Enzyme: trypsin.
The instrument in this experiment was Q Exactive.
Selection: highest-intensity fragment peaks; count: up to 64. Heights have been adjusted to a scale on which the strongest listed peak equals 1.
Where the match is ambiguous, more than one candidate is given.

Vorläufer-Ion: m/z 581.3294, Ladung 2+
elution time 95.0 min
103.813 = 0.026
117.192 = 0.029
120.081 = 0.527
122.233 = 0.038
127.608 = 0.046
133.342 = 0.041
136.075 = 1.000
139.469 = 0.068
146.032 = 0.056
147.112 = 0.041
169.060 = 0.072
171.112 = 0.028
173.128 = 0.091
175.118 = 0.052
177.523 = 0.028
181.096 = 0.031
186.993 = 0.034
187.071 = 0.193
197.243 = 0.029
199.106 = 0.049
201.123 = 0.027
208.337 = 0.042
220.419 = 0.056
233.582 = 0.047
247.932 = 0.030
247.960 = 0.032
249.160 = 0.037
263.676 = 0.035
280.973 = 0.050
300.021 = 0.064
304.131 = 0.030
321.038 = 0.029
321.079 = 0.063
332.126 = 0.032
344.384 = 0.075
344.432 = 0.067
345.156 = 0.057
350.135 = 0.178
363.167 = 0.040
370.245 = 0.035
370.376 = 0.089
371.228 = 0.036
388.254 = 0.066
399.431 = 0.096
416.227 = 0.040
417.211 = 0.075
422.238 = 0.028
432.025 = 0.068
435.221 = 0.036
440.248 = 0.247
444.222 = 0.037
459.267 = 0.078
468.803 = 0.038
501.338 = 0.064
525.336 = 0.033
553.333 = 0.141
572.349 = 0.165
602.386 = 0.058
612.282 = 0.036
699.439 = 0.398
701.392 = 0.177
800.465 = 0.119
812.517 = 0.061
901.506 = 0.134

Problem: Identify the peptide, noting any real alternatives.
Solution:
* EGYIPTIQIK [99%]

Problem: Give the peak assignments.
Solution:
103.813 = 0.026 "?"
117.192 = 0.029 "?"
120.081 = 0.527 "?"
122.233 = 0.038 "?"
127.608 = 0.046 "?"
133.342 = 0.041 "?"
136.075 = 1.000 "imm Y"
139.469 = 0.068 "?"
146.032 = 0.056 "?"
147.112 = 0.041 "y1"
169.060 = 0.072 "b2-H2O"
171.112 = 0.028 "?"
173.128 = 0.091 "?"
175.118 = 0.052 "?"
177.523 = 0.028 "?"
181.096 = 0.031 "?"
186.993 = 0.034 "?"
187.071 = 0.193 "b2"
197.243 = 0.029 "?"
199.106 = 0.049 "?"
201.123 = 0.027 "?"
208.337 = 0.042 "?"
220.419 = 0.056 "?"
233.582 = 0.047 "?"
247.932 = 0.030 "?"
247.960 = 0.032 "?"
249.160 = 0.037 "?"
263.676 = 0.035 "?"
280.973 = 0.050 "?"
300.021 = 0.064 "?"
304.131 = 0.030 "?"
321.038 = 0.029 "?"
321.079 = 0.063 "?"
332.126 = 0.032 "b3-H2O"
344.384 = 0.075 "?"
344.432 = 0.067 "?"
345.156 = 0.057 "?"
350.135 = 0.178 "b3"
363.167 = 0.040 "?"
370.245 = 0.035 "y3-H2O"
370.376 = 0.089 "?"
371.228 = 0.036 "y3-NH3"
388.254 = 0.066 "y3"
399.431 = 0.096 "?"
416.227 = 0.040 "?"
417.211 = 0.075 "?"
422.238 = 0.028 "?"
432.025 = 0.068 "?"
435.221 = 0.036 "?"
440.248 = 0.247 "int PTIQ"
444.222 = 0.037 "?"
459.267 = 0.078 "?"
468.803 = 0.038 "?"
501.338 = 0.064 "y4"
525.336 = 0.033 "?"
553.333 = 0.141 "int PTIQI"
572.349 = 0.165 "?"
602.386 = 0.058 "y5"
612.282 = 0.036 "?"
699.439 = 0.398 "y6"
701.392 = 0.177 "?"
800.465 = 0.119 "?"
812.517 = 0.061 "y7"
901.506 = 0.134 "?"
Probable second peptide in the scan: GGFTVELNGIR [z=2] - y1 175.118, b4 363.167, y4 459.267, y5 572.349, y6 701.392, y7 800.465, y8 901.506